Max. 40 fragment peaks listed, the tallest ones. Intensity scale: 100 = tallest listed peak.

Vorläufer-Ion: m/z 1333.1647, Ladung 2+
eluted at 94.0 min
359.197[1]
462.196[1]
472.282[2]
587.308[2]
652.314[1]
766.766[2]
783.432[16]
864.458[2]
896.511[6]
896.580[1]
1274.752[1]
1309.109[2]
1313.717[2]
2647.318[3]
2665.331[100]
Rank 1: ISSFASSLAGDMSVSSEILPVDLPSR (low)
Fragment ions:
783.432	y7
896.511	y8
587.308	y5
472.282	y4
359.197	y3

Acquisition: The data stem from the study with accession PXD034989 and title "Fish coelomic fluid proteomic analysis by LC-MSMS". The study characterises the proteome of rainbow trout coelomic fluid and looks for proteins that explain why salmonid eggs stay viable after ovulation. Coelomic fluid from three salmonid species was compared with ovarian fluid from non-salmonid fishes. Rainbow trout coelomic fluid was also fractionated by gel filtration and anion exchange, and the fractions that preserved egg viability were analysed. Digestion enzyme: trypsin. The instrument was timsTOF Pro.